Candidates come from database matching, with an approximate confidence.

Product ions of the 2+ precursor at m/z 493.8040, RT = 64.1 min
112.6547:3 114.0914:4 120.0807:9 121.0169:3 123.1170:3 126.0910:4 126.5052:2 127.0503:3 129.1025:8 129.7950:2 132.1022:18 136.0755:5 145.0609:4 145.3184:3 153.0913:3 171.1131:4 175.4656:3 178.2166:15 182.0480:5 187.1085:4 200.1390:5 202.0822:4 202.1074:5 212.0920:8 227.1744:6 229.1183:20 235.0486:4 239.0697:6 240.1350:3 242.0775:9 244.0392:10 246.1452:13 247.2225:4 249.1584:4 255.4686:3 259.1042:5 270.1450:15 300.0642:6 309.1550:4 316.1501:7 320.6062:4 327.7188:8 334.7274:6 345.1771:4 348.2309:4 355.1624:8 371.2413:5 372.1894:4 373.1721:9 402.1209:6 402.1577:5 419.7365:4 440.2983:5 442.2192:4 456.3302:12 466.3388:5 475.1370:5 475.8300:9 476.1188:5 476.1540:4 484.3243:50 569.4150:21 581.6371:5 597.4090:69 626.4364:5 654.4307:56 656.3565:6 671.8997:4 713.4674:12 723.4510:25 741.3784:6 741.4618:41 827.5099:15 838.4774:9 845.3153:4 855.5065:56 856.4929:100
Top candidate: RITILGSNL, confident
Mods: none | Formula: C43H79N13O13 | Intensity explained: 57% | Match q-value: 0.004 | Species: Homo sapiens | Precursor neutral mass: 985.593 Da | Residues the ladder does not order: R1-T3
Labelled peaks:
y1: 132.1022
y2: 246.1452
b3: 371.2413
b4: 484.3243
b5: 597.4090
b6: 654.4307
b6(2+): 327.7188
b7: 741.4618
b8: 855.5065
y1-18: 114.0914
y2-17: 229.1183
y3-17: 316.1501
y4-18: 372.1894
y4-17: 373.1721
b7-18: 723.4510
b8-17: 838.4774
a4: 456.3302
a5: 569.4150
a6: 626.4364
a7: 713.4674
a8: 827.5099
GS-18 internal: 127.0503
GS internal: 145.0609
LG internal: 171.1131
SN internal: 202.0822
IL internal: 227.1744
GSN internal: 259.1042

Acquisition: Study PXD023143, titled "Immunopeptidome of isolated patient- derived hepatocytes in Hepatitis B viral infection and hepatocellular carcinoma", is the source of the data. organism=Homo sapiens. Sample conditions: extract: HLA-I bound peptides (immunoprecipitation). Note that the peptides were measured with no protease digestion. Instrument: Orbitrap Fusion Lumos, HCD.